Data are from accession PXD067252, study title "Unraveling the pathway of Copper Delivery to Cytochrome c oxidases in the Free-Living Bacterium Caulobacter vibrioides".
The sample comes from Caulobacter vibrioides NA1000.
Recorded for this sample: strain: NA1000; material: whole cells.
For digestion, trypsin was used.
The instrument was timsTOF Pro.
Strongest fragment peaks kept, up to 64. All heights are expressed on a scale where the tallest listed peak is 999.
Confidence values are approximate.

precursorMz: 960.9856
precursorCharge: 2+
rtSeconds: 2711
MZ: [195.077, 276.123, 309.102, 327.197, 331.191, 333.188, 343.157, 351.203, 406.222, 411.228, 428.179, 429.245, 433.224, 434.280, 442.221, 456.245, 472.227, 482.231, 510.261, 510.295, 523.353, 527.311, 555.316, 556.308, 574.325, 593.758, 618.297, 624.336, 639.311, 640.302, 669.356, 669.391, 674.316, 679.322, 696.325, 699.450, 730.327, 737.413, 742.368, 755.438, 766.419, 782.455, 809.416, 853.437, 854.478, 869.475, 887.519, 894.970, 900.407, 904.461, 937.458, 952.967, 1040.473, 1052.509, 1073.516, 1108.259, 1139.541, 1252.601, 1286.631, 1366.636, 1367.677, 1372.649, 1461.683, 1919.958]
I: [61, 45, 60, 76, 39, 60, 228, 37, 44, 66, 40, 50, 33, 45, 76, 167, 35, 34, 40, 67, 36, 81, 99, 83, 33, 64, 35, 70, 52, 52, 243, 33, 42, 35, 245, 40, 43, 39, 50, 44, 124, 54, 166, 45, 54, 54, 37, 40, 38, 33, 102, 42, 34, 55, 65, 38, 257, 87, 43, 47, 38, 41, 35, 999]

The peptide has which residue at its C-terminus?
Arginine (R)

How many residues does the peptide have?
The peptide is 17 residues long.

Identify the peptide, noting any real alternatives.
NIDLVNLSDQLGEFTSR (99%)

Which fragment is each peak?
b3 343.157, b4 456.245, y4 510.261, b5 555.316, y11-NH3^2 618.297, y5 639.311, b6 669.356, y6 696.325, b7 782.455, y7 809.416, b8 869.475, y16-H2O^2 894.970, y8 937.458, y9 1052.509, y10 1139.541, y11 1252.601, y12 1366.636

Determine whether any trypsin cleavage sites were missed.
There are none.

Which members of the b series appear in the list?
b3, b4, b5, b6, b7 and b8.

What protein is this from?
Flagellar hook-associated protein 1 (flaN, A0A0H3C503), residues 281 to 297.